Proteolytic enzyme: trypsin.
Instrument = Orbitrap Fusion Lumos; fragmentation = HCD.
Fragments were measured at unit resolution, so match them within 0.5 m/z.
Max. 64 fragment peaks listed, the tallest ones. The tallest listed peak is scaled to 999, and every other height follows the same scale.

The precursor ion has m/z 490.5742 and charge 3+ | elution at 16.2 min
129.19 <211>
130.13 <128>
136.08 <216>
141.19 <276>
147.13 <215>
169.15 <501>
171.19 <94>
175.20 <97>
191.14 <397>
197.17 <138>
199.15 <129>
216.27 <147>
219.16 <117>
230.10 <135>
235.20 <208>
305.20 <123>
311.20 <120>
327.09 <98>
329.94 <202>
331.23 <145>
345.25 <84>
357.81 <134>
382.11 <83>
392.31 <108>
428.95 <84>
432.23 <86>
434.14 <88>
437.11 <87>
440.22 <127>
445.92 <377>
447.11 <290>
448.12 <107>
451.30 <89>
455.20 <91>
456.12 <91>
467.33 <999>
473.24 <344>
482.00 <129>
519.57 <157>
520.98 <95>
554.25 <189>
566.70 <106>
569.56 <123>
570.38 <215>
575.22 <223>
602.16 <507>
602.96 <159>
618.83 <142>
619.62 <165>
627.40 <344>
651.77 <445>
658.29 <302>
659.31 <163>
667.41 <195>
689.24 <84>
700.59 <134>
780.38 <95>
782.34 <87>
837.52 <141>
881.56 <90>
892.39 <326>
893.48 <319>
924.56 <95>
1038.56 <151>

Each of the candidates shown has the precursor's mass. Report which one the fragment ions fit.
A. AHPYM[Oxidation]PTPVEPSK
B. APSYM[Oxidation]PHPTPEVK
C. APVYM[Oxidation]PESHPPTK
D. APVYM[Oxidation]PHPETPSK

APVYM[Oxidation]PHPETPSK, labeled D.

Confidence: 99%
Fragment annotation:
136.08,imm Y
147.13,y1
169.15,b2
329.94,y6^2
331.23,y3
432.23,y4
455.20,b8^2
467.33,y12^3
570.38,b10^2
602.16,y10^2
618.83,b11^2
651.77,y11^2
658.29,y6
659.31,y6+i
892.39,y8
1038.56,b9